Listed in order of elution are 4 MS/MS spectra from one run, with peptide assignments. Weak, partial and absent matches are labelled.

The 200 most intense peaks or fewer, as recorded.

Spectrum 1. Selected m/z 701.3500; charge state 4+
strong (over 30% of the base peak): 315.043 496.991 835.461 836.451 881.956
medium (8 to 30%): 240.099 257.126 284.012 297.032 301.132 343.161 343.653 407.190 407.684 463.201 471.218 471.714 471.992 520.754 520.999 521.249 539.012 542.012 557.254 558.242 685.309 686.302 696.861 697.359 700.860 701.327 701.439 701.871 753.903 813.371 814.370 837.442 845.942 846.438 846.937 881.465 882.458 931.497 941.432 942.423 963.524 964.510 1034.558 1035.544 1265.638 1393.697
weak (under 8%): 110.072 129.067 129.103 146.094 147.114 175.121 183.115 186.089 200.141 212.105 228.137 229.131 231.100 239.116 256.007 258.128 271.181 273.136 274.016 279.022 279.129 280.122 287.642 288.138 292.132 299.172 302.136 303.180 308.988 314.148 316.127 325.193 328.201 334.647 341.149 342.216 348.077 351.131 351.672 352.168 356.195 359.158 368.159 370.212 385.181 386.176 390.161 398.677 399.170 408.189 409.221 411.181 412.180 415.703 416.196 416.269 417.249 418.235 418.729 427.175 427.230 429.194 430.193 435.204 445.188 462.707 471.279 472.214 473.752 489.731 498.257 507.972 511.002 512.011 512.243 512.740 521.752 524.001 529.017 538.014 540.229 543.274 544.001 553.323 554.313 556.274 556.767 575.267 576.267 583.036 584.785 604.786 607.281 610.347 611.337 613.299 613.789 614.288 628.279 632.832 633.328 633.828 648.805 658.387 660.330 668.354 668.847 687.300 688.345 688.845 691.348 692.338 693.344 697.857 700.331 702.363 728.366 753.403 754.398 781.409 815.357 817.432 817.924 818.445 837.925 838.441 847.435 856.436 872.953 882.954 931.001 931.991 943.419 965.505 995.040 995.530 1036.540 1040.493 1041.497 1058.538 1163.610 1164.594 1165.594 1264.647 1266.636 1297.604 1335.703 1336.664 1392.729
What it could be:
1) HYQQQQQ[+0.9840]VAGGALGATEAQPQGHLQR	0.55
2) HYQQQ[+0.9840]QQVAGGALGATEAQPQGHLQR	0.20
3) HYQQQQ[+0.9840]QVAGGALGATEAQPQGHLQR	0.20
Neutral mass: 2801.371 Da
Fragment annotation, assuming the first: 175.121 [y1] | 303.180 [y2] | 416.269 [y3] | 553.323 [y4] | 610.347 [y5] | 835.461 [y7] | 418.235 [y7 2+] | 963.524 [y8] | 1034.558 [y9] | 1163.610 [y10] | 1264.647 [y11] | 632.832 [y11 2+] | 1335.703 [y12] | 668.354 [y12 2+] | 1392.729 [y13] | 696.861 [y13 2+] | 753.403 [y14 2+] | 817.432 [y16 2+] | 845.942 [y17 2+] | 881.465 [y18 2+] | 931.001 [y19 2+] | 301.132 [b2] | 429.194 [b3] | 557.254 [b4] | 279.129 [b4 2+] | 685.309 [b5] | 343.161 [b5 2+] | 813.371 [b6] | 407.190 [b6 2+] | 942.423 [b7] | 471.714 [b7 2+] | 1041.497 [b8] | 521.249 [b8 2+] | 556.767 [b9 2+] | 613.789 [b11 2+] | 1297.604 [b12] | 473.752 [y8-NH3 2+] | 688.345 [y13-NH3 2+] | 837.442 [y17-NH3 2+] | 872.953 [y18-NH3 2+] | 411.181 [b3-H2O] | 540.229 [b4-NH3] | 334.647 [b5-NH3 2+] | 398.677 [b6-NH3 2+] | 462.707 [b7-H2O 2+] | 463.201 [b7-NH3 2+] | 512.243 [b8-H2O 2+] | 604.786 [b11-H2O 2+] | 273.136 [a2] | 186.089 [int AGG] | 228.137 [int VAG] | 257.126 [int AGGA] | 299.172 [int GGAL] | 302.136 [int ATE] | 359.158 [int GATE] | 110.072 [imm(H)] | 258.128 [int AGGA isotope] | 472.214 [b7 2+ isotope] | 521.752 [b8 2+ isotope] | 614.288 [b11 2+ isotope] | 688.845 [y13-NH3 2+ isotope] | 697.359 [y13 2+ isotope] | 697.857 [y13 2+ 2nd isotope] | 753.903 [y14 2+ isotope] | 846.438 [y17 2+ isotope] | 846.937 [y17 2+ 2nd isotope] | 847.435 [y17 2+ 3rd isotope] | 943.419 [b7 isotope]

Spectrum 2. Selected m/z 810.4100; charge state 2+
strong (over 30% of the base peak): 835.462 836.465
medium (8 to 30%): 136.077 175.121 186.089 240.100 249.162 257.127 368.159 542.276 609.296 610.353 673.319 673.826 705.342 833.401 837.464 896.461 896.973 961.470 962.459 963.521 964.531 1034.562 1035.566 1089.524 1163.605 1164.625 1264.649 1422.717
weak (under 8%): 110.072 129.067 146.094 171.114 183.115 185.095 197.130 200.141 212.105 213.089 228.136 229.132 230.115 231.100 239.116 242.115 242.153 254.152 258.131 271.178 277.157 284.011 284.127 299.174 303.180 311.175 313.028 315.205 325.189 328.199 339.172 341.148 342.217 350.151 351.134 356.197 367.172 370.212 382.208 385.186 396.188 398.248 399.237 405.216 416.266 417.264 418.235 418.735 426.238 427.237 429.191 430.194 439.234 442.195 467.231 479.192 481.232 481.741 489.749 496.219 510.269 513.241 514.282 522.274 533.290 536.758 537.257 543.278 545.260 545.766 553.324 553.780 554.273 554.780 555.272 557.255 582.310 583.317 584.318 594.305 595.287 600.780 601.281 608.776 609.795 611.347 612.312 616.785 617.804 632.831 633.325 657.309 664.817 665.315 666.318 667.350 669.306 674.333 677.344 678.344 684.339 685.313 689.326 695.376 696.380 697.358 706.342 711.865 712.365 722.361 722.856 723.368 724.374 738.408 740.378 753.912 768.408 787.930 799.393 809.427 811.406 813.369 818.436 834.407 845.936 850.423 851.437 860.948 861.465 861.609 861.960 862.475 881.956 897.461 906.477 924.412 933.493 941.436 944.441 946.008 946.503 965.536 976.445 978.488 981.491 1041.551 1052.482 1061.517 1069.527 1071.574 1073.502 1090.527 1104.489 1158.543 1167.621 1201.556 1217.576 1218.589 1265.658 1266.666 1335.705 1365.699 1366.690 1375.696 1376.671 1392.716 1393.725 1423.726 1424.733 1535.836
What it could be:
1) [+43.0058]-ALGATEAQPQGHLQR	0.90
Calculated mass: 1618.8176 Da
Matched intensity: 37%
Neutral mass: 1618.805 Da
Stretches of unproven order: A1-L2, G3-A4
Fragment annotation: 175.121 [y1] | 303.180 [y2] | 416.266 [y3] | 553.324 [y4] | 610.353 [y5] | 738.408 [y6] | 835.462 [y7] | 418.235 [y7 2+] | 963.521 [y8] | 1034.562 [y9] | 1163.605 [y10] | 582.310 [y10 2+] | 1264.649 [y11] | 632.831 [y11 2+] | 1392.716 [y13] | 228.136 [b2] | 356.197 [b4] | 723.368 [b14 2+] | 399.237 [y3-NH3] | 818.436 [y7-NH3] | 946.503 [y8-NH3] | 1375.696 [y13-NH3] | 439.234 [b5-H2O] | 200.141 [a2] | 328.199 [a4] | 212.105 [int GAT-H2O] | 230.115 [int GAT] | 242.153 [int LGA] | 533.290 [int PQGHL] | 110.072 [imm(H)] | 418.735 [y7 2+ isotope] | 836.465 [y7 isotope] | 837.464 [y7 2nd isotope] | 964.531 [y8 isotope] | 965.536 [y8 2nd isotope] | 1035.566 [y9 isotope] | 1265.658 [y11 isotope] | 1266.666 [y11 2nd isotope] | 1393.725 [y13 isotope]

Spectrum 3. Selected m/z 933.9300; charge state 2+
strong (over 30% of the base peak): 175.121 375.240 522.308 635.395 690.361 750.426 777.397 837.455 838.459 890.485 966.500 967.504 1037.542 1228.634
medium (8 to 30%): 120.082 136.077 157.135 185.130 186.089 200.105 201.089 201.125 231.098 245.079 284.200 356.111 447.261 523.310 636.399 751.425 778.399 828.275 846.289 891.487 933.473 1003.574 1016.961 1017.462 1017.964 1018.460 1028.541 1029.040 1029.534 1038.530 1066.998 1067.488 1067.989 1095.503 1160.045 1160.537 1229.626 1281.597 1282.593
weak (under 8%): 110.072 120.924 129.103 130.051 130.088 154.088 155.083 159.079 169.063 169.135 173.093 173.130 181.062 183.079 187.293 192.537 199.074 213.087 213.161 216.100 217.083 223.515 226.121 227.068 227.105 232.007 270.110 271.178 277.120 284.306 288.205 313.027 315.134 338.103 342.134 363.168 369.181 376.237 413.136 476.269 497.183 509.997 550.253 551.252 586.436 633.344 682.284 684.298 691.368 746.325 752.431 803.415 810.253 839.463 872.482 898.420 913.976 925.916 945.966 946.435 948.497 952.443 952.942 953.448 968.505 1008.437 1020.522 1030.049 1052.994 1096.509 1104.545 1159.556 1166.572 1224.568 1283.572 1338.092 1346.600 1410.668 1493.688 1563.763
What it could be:
1) [+43.0058]-EVGQEDEAESDIFSIR	0.99
Calculated mass: 1865.8279 Da
Matched intensity: 36%
Neutral mass: 1865.845 Da
Stretches of unproven order: E1-Q4
Fragment annotation: 175.121 [y1] | 288.205 [y2] | 375.240 [y3] | 522.308 [y4] | 635.395 [y5] | 750.426 [y6] | 837.455 [y7] | 966.500 [y8] | 1037.542 [y9] | 1166.572 [y10] | 1281.597 [y11] | 1410.668 [y12] | 271.178 [y2-NH3] | 948.497 [y8-H2O] | 1020.522 [y9-NH3] | 315.134 [int GQE] | 120.082 [imm(F)] | 523.310 [y4 isotope] | 636.399 [y5 isotope] | 751.425 [y6 isotope] | 752.431 [y6 2nd isotope] | 838.459 [y7 isotope] | 839.463 [y7 2nd isotope] | 967.504 [y8 isotope] | 968.505 [y8 2nd isotope] | 1282.593 [y11 isotope]

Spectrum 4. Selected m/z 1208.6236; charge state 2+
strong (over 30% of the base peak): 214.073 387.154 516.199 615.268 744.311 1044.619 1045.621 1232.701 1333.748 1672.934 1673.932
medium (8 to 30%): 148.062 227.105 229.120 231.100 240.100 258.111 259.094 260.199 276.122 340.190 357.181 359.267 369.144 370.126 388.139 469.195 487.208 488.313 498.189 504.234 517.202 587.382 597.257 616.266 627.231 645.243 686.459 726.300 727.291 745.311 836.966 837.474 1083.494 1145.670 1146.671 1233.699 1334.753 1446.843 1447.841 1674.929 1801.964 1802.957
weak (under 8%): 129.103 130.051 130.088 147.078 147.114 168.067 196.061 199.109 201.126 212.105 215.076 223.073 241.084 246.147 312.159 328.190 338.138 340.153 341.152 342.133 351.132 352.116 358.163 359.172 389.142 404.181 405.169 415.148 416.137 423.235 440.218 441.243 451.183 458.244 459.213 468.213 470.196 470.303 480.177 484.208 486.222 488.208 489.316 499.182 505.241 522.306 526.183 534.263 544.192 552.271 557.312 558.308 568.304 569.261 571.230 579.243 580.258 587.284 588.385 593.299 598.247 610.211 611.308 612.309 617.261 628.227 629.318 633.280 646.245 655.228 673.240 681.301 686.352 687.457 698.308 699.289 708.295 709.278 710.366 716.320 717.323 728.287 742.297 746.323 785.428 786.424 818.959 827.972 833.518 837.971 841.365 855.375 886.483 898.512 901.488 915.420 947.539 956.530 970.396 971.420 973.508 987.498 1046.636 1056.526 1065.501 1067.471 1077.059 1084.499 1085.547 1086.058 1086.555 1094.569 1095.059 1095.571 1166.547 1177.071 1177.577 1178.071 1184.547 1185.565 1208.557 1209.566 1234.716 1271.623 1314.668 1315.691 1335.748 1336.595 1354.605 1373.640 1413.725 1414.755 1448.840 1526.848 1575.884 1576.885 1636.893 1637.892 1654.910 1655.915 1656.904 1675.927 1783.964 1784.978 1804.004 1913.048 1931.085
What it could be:
1) KVEEQEPELTSTPNFVVEVIK isolated at M+1	0.60
2) KVEEQ[+0.9840]EPELTSTPNFVVEVIK	0.30
Neutral mass: 2415.233 Da (M+1 peak)
Fragment annotation, assuming the first: 147.114 [y1] | 260.199 [y2] | 359.267 [y3] | 488.313 [y4] | 587.382 [y5] | 686.459 [y6] | 833.518 [y7] | 1044.619 [y9] | 1145.670 [y10] | 1232.701 [y11] | 1333.748 [y12] | 1446.843 [y13] | 1575.884 [y14] | 1672.934 [y15] | 836.966 [y15 2+] | 1801.964 [y16] | 901.488 [y16 2+] | 1094.569 [y19 2+] | 686.352 [b12 2+] | 129.103 [y1-H2O] | 130.088 [y1-NH3] | 470.303 [y4-H2O] | 1654.910 [y15-H2O] | 827.972 [y15-H2O 2+] | 1783.964 [y16-H2O] | 1784.978 [y16-NH3] | 956.530 [y17-H2O 2+] | 1085.547 [y19-H2O 2+] | 340.190 [b3-NH3] | 1065.501 [b9-NH3] | 1166.547 [b10-NH3] | 328.190 [int VVE] | 340.153 [int VEE-H2O] | 358.163 [int VEE] | 359.172 [int PNF] | 369.144 [int EEQ-H2O] | 387.154 [int EEQ] | 458.244 [int PNFV] | 484.208 [int EQEP] | 486.222 [int VEEQ] | 516.199 [int EEQE] | 557.312 [int PNFVV] | 629.318 [int PELTST] | 489.316 [y4 isotope] | 517.202 [int EEQE isotope] | 588.385 [y5 isotope] | 687.457 [y6 isotope] | 837.474 [y15 2+ isotope] | 837.971 [y15 2+ 2nd isotope] | 1045.621 [y9 isotope] | 1086.058 [y19-H2O 2+ isotope] | 1086.555 [y19-H2O 2+ 2nd isotope] | 1146.671 [y10 isotope] | 1233.699 [y11 isotope] | 1334.753 [y12 isotope] | 1335.748 [y12 2nd isotope] | 1447.841 [y13 isotope] | 1448.840 [y13 2nd isotope] | 1576.885 [y14 isotope] | 1655.915 [y15-H2O isotope] | 1673.932 [y15 isotope] | 1674.929 [y15 2nd isotope] | 1675.927 [y15 3rd isotope] | 1802.957 [y16 isotope]

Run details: The biological material was derived from Homo sapiens. Fragmentation method: HCD.